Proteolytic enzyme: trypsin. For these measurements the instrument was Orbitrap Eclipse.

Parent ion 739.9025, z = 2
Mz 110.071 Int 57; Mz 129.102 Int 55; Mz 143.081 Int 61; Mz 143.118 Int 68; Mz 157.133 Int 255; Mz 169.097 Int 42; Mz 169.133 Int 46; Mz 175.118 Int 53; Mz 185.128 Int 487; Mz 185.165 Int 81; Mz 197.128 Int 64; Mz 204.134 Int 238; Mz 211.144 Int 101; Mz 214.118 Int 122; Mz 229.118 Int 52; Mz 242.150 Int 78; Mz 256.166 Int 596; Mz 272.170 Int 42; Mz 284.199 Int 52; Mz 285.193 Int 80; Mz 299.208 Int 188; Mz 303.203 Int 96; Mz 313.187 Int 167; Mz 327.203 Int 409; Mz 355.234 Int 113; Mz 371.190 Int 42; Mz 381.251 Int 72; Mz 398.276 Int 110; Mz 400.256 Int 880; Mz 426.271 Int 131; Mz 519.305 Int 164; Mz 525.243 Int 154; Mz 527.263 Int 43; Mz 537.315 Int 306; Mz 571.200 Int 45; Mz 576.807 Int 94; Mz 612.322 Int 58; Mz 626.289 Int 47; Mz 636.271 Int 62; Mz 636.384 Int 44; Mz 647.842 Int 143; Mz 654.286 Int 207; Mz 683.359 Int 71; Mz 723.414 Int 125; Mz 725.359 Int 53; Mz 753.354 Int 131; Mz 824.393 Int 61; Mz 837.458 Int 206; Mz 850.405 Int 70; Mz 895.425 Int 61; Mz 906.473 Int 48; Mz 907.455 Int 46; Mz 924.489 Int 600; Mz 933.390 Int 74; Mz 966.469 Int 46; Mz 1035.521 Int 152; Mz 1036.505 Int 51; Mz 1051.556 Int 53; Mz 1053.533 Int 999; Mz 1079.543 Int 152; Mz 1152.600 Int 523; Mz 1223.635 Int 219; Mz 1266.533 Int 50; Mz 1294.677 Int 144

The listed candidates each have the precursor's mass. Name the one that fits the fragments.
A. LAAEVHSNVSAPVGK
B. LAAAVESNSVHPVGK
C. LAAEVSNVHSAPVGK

B (LAAAVESNSVHPVGK). Matched b and y ions: 11 for A, 21 for B and 11 for C.

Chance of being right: 99%
Identified fragments: 204.134 (y2), 303.203 (y3), 400.256 (y4), 537.315 (y5), 636.384 (y6), 723.414 (y7), 837.458 (y8), 924.489 (y9), 1053.533 (y10), 1152.600 (y11), 576.807 (y11^2+), 1223.635 (y12), 612.322 (y12^2+), 1294.677 (y13), 647.842 (y13^2+), 683.359 (y14^2+), 185.128 (b2), 256.166 (b3), 327.203 (b4), 426.271 (b5), 1079.543 (b11), 129.102 (y1-H2O), 285.193 (y3-H2O), 906.473 (y9-H2O), 907.455 (y9-NH3), 1035.521 (y10-H2O), 1036.505 (y10-NH3), 157.133 (a2), 299.208 (a4), 398.276 (a5), 1051.556 (a11), 143.081 (AA internal), 169.133 (PV-CO internal), 197.128 (PV internal), 214.118 (AAA internal), 229.118 (VE internal), 242.150 (AAV internal), 313.187 (AAAV internal), 371.190 (AAVE internal), 110.071 (Imm-H)